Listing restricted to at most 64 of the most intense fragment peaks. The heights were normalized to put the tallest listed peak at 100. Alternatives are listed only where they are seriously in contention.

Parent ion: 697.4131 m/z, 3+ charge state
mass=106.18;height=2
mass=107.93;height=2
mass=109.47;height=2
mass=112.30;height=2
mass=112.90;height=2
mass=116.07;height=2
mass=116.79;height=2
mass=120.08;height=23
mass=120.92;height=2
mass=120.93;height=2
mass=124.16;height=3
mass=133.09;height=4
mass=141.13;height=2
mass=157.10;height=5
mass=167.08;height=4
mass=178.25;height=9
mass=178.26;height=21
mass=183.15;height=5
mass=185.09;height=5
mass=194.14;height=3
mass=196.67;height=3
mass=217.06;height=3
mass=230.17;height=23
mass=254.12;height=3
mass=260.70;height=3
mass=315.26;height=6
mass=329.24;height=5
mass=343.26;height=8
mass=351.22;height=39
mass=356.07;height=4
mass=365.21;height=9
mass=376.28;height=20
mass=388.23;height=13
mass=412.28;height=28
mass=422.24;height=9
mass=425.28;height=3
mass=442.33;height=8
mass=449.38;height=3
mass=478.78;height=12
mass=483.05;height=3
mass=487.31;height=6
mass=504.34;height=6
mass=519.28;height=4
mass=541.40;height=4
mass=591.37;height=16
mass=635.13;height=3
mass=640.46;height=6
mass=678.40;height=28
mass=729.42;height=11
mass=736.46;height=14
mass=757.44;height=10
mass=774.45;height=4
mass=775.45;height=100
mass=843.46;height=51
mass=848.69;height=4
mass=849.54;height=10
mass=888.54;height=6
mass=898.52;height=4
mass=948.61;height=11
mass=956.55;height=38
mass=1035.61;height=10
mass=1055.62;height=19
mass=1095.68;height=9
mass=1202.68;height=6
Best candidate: (tmt)-LC(cam)P(ox)INLVFLPSSQK(tmt) [more likely than not]
Observed mass: 2089.217 Da
Peak annotations: y1+ (376.28) | y2+ (504.34) | y3+ (591.37) | y4+ (678.40) | y5+ (775.45) | y5++ (388.23) | y6+ (888.54) | y7+ (1035.61) | b1+ (343.26) | b4+ (729.42) | b5+ (843.46) | b6+ (956.55) | b7+ (1055.62) | b8+ (1202.68) | y2-NH3+ (487.31) | y5-H2O+ (757.44) | a1+ (315.26) | int(PS-CO) (157.10) | int(PS-H2O) (167.08) | int(PS) (185.09) | Imm-F (120.08) | cleaved tag (230.17)

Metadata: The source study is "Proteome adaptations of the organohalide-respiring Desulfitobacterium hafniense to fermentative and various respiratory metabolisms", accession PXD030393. Derived from Desulfitobacterium hafniense DCB-2. Recorded for this sample: strain: DCB-2; material: cells; extract: OFF-Gel peptide fraction; fraction: 12. Digestion was done with trypsin. Spectra were acquired by HCD fragmentation; the instrument was Orbitrap Fusion Lumos.